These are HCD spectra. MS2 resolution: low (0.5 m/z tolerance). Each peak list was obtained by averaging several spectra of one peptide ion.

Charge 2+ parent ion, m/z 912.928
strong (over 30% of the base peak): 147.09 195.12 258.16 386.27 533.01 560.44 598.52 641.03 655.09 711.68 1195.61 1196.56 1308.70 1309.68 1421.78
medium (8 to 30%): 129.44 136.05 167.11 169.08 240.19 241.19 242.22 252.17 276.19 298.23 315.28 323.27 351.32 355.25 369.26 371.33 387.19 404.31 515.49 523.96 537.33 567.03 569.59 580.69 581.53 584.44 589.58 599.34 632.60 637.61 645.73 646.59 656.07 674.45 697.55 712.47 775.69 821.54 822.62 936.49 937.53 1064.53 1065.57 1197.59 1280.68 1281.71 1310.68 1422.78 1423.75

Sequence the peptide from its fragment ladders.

At charge 2+, a precursor m/z of 912.928 gives a neutral mass of 1823.841 Da.

Take water plus a proton (19.018) as the start and read the y series from the C-terminus:
y? 147.09: +128.07 = a gap that fits K/Q, or A + G (order open)
y? 276.19: +129.10 = E
y? 404.31: +128.12 = K/Q
MH+ - last y ion: 1420.54 = residues not identified by this step

Stepping through the b ions from the N-terminus, beginning from a proton (1.007):
b2 195.12: +194.11 = a gap that fits G + H, or P + P (order open)
b3 252.17: +57.05 = G
b4 351.32: +99.15 = V
b5 537.33: +186.01 = W
b6 674.45: +137.12 = H
b7 821.54: +147.09 = F
b8 936.49: +114.95 = D
b9 1064.53: +128.04 = K/Q
b10 1195.61: +131.08 = M
b11 1308.70: +113.09 = L/I
b12 1421.78: +113.08 = L/I

What the steps support is (194.11 Da)GVWHFD(K/Q)MLL(K/Q)E(128.07 Da); they leave the rest open. Any L could be I.

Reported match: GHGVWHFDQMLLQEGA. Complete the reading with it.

- GH: calculated 194.080, observed 194.11
- GA: calculated 128.059, observed 128.07
Calculated mass 1823.841 Da; observed 1823.841 Da.

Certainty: high, 99%
Peak labels: y2 147.09, a2 167.11, b2 195.12, b3 252.17, y3-H2O 258.16, y3 276.19, a4 323.27, b4 351.32, y4-H2O 386.27, y4 404.31, b9++ 533.01, b5 537.33, b10++ 598.52, b11++ 655.09, b6 674.45, b12++ 711.68, b13++ 775.69, b7 821.54, b7 isotope 822.62, b8 936.49, b8 isotope 937.53, b9 1064.53, b9 isotope 1065.57, b10 1195.61, b10 isotope 1196.56, a11 1280.68, b11 1308.70, b11 isotope 1309.68, b12 1421.78, b12 isotope 1422.78